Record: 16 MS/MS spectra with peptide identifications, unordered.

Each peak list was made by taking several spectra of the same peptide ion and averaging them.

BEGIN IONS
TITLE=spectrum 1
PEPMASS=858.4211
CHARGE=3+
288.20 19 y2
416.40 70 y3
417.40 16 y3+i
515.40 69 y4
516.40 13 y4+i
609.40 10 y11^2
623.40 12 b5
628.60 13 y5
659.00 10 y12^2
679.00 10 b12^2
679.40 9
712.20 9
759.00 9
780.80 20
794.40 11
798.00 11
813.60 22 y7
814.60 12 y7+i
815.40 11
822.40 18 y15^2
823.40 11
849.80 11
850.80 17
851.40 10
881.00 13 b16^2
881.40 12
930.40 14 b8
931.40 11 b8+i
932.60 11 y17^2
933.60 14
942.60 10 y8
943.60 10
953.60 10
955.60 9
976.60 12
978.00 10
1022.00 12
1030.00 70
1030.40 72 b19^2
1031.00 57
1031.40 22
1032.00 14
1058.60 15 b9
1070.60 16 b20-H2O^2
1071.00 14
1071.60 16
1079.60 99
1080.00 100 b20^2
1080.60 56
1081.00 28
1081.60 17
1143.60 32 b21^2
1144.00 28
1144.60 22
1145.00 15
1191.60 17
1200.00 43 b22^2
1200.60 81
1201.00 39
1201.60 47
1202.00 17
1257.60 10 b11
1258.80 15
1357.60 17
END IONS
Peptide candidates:
1. YSMQLSGYQAQVSGMEGQLVQLR: high
Calculated monoisotopic mass: 2572.2414 Da

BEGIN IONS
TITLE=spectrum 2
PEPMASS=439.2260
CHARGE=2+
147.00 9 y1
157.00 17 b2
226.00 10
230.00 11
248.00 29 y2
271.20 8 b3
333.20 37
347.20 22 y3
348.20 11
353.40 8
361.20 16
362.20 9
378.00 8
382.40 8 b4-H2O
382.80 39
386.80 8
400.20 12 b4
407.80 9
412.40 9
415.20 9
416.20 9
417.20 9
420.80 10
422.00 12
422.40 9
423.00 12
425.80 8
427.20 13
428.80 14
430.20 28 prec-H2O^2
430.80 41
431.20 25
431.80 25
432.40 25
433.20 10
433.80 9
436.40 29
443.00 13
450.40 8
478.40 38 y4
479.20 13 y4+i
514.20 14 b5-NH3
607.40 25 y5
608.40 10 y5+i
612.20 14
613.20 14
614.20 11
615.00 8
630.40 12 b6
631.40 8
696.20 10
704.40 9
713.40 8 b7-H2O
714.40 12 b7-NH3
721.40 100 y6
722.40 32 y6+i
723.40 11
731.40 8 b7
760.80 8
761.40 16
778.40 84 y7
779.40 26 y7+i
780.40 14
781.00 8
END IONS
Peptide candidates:
1. VGNEMVTK: high
Calculated monoisotopic mass: 876.4375 Da

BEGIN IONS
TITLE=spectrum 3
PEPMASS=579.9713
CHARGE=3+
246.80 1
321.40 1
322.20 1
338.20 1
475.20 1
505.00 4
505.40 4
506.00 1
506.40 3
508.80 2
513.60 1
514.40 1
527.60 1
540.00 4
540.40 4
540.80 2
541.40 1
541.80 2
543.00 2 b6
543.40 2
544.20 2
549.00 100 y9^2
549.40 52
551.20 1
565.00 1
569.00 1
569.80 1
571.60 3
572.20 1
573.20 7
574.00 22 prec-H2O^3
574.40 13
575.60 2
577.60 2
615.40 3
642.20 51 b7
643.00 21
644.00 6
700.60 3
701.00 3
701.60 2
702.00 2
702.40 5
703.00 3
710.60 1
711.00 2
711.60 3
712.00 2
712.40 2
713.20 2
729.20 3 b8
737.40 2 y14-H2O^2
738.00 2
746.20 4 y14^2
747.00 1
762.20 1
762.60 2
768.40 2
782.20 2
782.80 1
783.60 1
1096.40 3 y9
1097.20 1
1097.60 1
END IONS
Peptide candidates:
1. VFAPAGVSPTVM(ox)NLYR: high
Calculated monoisotopic mass: 1736.8920 Da

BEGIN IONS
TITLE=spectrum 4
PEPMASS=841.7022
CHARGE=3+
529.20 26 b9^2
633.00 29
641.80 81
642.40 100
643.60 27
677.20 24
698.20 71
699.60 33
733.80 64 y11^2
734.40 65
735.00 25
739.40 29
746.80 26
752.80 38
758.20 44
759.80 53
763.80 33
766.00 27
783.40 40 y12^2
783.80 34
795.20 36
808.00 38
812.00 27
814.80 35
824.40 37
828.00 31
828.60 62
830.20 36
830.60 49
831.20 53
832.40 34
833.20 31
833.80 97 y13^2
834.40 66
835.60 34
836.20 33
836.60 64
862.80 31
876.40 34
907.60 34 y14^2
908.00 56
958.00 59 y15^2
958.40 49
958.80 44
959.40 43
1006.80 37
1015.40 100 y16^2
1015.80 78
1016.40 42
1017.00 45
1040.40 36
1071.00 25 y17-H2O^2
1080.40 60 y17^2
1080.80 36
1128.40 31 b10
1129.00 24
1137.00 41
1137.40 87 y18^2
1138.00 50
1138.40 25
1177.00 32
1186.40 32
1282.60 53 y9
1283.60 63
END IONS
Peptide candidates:
1. YSNEDTM(ox)TVALPYFWDHFDR: high
Calculated monoisotopic mass: 2522.0849 Da

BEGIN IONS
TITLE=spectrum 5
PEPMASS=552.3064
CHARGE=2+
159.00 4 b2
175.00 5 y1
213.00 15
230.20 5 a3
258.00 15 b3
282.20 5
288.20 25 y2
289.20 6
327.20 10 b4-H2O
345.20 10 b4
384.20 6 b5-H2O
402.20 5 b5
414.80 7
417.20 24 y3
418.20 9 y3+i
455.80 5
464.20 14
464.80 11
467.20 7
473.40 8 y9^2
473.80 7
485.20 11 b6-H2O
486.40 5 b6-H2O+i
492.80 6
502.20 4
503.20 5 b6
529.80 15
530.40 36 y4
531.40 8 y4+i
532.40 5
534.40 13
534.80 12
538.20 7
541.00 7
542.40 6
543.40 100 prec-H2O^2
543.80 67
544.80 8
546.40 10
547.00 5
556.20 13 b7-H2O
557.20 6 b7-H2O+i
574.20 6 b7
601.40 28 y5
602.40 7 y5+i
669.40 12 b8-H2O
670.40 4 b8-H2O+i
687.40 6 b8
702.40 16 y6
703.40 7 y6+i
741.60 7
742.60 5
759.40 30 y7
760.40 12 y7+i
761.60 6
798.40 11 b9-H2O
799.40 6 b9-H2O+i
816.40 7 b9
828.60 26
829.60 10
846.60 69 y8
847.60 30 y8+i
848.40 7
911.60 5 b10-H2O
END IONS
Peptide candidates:
1. TGVSGTAIELR: high
Calculated monoisotopic mass: 1102.5982 Da

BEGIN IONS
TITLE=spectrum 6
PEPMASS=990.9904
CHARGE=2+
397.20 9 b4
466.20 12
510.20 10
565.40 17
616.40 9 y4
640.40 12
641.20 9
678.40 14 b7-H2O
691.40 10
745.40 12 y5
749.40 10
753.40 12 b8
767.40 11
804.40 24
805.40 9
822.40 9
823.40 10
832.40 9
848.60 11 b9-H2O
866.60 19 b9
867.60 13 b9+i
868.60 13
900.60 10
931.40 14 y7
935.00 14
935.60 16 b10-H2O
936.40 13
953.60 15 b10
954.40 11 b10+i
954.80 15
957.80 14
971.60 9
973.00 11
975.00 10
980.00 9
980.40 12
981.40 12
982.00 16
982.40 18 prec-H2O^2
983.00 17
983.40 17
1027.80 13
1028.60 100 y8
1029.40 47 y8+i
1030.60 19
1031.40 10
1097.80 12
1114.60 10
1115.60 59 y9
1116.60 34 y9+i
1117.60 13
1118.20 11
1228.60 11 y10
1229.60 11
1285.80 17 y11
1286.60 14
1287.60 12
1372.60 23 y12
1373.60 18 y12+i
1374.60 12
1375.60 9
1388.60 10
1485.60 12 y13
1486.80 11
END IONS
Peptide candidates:
1. VPEAVISGLSPGEEYMFR: high
Calculated monoisotopic mass: 1979.9663 Da

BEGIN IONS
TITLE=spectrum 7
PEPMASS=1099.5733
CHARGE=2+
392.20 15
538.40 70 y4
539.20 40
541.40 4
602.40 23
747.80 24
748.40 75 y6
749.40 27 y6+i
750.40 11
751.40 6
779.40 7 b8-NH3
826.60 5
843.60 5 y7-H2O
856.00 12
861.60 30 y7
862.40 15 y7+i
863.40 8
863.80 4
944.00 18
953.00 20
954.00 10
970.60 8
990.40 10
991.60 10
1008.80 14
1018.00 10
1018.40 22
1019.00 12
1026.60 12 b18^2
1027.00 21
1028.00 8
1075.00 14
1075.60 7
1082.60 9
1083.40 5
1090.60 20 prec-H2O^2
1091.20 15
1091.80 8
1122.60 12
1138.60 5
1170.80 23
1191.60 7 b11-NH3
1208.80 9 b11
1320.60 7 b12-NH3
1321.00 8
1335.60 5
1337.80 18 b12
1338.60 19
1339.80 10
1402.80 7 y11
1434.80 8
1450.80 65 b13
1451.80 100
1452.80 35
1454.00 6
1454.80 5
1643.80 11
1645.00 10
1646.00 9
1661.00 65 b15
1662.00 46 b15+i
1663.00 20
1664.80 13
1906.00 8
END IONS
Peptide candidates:
1. VLNANNGIHQFELPLPFFQ: fairly high
Calculated monoisotopic mass: 2197.1320 Da

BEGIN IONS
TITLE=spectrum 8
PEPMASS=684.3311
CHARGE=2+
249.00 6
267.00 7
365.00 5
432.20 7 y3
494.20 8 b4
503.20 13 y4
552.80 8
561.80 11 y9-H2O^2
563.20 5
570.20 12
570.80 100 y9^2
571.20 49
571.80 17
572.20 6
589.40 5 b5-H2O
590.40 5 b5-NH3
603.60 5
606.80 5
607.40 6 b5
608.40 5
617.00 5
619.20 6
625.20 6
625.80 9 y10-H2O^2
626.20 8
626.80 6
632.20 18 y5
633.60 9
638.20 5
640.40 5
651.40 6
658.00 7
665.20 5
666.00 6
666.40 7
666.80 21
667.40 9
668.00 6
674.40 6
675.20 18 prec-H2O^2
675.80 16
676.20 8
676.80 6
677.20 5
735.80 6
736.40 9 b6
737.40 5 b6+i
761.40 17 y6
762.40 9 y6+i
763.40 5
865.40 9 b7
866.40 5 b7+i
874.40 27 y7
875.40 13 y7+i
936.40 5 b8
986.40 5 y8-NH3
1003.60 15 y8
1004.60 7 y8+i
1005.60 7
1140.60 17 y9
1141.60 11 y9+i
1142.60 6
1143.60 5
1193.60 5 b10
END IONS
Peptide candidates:
1. VQHELEEAQER: high
Calculated monoisotopic mass: 1366.6477 Da

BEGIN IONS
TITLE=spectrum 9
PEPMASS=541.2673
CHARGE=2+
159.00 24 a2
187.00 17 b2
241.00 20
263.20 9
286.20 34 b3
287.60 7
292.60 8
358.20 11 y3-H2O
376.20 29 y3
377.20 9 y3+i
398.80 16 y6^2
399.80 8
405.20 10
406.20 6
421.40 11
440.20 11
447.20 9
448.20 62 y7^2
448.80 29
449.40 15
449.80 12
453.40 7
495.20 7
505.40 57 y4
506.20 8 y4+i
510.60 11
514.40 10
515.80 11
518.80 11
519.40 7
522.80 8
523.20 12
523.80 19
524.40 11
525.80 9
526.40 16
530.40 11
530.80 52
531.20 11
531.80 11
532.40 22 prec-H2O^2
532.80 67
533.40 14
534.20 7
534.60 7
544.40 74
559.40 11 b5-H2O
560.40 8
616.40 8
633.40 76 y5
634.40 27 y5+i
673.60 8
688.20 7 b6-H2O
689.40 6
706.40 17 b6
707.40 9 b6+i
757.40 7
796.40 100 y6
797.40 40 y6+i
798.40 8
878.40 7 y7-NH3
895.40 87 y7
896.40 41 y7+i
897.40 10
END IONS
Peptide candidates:
1. SVVYQESNR: high
Calculated monoisotopic mass: 1080.5200 Da

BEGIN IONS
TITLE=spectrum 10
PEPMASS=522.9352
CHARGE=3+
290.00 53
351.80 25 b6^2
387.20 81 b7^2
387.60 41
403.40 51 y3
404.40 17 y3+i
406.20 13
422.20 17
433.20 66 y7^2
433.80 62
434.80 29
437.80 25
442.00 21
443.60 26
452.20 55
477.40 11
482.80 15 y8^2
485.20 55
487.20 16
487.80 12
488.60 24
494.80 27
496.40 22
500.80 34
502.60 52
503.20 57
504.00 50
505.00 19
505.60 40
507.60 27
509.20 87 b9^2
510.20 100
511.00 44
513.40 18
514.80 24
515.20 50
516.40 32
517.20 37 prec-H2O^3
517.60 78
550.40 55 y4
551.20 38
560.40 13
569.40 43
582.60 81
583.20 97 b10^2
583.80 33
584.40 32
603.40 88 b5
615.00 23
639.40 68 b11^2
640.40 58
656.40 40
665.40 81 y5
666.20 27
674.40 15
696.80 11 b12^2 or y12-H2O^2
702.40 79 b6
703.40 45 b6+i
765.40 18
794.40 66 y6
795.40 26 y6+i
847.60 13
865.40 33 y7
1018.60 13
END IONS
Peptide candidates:
1. RFADLVAEDFIDR: high
Calculated monoisotopic mass: 1565.7838 Da

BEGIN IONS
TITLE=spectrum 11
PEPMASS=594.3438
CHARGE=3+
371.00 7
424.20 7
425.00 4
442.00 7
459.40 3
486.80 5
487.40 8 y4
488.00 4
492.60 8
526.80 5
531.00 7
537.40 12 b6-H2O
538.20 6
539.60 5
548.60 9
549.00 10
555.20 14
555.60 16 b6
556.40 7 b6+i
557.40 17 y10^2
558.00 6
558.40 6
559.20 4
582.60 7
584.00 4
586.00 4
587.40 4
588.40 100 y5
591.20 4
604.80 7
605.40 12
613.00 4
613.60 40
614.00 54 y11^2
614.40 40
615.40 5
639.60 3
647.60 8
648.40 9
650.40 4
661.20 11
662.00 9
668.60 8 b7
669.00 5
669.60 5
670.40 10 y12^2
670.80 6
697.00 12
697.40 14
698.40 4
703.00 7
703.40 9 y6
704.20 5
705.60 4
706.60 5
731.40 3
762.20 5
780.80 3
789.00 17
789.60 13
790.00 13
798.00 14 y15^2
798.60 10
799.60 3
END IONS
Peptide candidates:
1. SVALAILPVTLDTPTNR: high
Calculated monoisotopic mass: 1780.0094 Da

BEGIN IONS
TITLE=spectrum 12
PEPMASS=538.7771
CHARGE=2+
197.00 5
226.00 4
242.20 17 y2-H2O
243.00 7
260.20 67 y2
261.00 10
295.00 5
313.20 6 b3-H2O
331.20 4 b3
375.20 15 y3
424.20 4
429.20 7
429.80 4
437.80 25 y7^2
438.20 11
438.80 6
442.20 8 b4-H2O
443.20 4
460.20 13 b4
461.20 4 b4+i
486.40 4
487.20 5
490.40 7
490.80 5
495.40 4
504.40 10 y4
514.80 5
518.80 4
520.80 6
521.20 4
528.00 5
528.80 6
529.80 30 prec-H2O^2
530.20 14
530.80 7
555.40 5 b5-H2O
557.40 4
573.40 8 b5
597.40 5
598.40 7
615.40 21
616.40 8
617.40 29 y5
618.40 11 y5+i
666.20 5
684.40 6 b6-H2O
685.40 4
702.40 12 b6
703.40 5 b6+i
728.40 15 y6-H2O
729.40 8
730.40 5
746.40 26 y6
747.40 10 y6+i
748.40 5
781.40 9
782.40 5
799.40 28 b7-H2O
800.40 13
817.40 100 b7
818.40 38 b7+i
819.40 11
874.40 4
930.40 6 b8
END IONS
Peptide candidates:
1. SDKEIEDLK: high
Calculated monoisotopic mass: 1075.5397 Da

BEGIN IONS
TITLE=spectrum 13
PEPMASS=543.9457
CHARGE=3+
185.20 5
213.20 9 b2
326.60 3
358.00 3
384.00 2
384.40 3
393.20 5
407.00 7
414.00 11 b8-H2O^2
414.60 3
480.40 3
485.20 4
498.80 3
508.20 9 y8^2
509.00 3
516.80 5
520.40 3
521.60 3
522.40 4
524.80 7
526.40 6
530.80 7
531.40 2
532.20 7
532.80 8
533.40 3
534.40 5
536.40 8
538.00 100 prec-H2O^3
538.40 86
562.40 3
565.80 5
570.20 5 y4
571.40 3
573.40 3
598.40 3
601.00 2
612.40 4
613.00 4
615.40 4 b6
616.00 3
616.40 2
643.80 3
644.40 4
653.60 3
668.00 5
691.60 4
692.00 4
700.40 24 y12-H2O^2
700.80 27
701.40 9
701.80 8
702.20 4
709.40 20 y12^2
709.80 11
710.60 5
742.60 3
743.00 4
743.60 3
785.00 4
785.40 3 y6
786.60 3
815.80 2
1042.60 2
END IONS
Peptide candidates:
1. VLLSAMTENTYLM(ox)K: high
Calculated monoisotopic mass: 1628.8154 Da

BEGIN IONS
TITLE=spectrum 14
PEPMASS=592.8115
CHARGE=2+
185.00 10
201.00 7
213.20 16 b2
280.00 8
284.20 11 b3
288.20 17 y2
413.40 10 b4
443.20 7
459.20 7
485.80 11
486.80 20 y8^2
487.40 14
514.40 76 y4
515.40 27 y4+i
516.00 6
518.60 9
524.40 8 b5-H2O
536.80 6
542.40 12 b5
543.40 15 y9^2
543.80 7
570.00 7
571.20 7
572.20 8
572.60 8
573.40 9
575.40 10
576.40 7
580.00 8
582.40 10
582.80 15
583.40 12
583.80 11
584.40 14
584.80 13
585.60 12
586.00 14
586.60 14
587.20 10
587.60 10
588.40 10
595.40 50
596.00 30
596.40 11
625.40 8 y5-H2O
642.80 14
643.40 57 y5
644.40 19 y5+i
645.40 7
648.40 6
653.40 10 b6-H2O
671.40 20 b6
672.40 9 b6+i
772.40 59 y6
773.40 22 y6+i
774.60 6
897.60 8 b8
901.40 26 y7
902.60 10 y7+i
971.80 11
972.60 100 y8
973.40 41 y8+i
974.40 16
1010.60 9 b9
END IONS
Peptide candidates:
1. VLAEEEPELR: high
Calculated monoisotopic mass: 1183.6085 Da

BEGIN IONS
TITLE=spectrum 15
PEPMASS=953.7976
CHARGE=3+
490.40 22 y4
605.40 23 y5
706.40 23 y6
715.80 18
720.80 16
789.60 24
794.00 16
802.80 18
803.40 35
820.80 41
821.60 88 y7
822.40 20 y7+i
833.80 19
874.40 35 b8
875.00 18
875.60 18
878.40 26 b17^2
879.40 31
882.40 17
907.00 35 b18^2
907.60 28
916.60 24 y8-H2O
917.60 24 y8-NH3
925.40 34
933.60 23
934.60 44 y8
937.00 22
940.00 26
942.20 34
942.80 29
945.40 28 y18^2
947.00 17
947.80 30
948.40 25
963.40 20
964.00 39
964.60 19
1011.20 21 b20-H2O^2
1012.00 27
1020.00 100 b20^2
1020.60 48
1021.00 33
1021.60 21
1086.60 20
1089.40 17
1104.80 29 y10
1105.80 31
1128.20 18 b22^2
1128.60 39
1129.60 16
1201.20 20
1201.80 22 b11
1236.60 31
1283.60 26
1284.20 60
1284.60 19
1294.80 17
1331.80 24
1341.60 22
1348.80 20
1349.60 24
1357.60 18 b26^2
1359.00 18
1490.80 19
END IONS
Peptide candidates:
1. TPATTWTDPTEETGPVAGILDTDTLEK: fairly high
Calculated monoisotopic mass: 2858.3709 Da

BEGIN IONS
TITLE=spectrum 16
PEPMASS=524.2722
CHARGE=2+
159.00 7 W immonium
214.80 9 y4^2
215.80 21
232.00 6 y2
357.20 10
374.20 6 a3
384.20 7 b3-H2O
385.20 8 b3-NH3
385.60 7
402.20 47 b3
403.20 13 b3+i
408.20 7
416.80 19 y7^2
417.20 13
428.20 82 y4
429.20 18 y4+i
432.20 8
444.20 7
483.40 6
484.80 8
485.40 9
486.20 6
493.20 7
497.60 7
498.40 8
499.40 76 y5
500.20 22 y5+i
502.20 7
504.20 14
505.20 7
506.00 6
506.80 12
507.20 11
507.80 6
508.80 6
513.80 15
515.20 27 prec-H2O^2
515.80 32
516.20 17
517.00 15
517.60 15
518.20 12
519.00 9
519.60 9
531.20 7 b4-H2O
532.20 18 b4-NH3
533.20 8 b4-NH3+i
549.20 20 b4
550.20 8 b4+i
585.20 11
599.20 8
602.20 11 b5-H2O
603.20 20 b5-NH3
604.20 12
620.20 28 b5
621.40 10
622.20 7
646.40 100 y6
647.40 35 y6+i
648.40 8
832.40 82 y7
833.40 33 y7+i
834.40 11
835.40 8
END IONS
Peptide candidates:
1. TNWFAPVGR: high
Calculated monoisotopic mass: 1046.5298 Da

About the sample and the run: The biological material was derived from Danio rerio. Fragmented by CID. Low-resolution MS/MS; allow 0.5 m/z on fragment masses.